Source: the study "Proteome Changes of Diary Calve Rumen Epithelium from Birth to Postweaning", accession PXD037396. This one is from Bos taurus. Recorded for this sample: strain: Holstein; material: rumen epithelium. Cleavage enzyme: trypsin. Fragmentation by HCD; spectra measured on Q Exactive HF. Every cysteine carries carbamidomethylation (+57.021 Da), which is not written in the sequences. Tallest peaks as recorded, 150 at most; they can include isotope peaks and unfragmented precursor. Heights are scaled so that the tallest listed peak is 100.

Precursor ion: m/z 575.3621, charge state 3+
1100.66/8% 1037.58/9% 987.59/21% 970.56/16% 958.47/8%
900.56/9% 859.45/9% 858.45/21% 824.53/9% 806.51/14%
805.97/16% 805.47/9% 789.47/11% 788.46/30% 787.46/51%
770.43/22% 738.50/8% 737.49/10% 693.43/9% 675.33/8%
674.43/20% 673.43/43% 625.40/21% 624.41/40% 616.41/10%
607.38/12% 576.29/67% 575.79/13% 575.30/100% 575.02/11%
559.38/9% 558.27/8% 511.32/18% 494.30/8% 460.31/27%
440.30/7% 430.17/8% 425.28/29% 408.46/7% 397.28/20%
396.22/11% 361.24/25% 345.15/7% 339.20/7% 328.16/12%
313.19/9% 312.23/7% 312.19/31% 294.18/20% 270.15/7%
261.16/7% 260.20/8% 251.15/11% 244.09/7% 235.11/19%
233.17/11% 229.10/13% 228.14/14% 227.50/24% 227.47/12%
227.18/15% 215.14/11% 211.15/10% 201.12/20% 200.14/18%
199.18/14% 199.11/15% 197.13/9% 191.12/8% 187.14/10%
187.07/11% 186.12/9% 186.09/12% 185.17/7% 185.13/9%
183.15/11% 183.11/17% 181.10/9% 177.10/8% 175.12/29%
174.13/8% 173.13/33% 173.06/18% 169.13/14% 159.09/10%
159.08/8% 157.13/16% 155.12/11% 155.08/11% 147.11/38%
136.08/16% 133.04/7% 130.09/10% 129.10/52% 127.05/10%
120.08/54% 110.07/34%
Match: AKPTLIISLNGGVVTIK
Estimated probability: 99%
Alternative assignments: none found
Elemental formula: C79H142N20O22
Intensity explained: 41%
Cleavages seen: 13 of 16
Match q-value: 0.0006
Species: Bos taurus
Assigned peaks:
ion	m/z
y1-H2O	129.10
y1-NH3	130.09
y1	147.11
b2-NH3	183.11
b2	200.14
internal-NGG	229.10
y2	260.20
internal-PTL-H2O	294.18
internal-PTL	312.19
internal-GGVV	313.19
internal-NGGV	328.16
y3	361.24
internal-PTLI	425.28
y4	460.31
y10++	494.30
b5	511.32
y5	559.38
y12++	607.38
y6	616.41
b6	624.41
y7	673.43
y7 isotope	674.43
b7	737.49
b7 isotope	738.50
y8-NH3	770.43
y8	787.46
y8 isotope	788.46
y8 2nd isotope	789.47
b8-H2O	806.51
b8	824.53
y9	900.56
y10-NH3	970.56
y10	987.59
y11	1100.66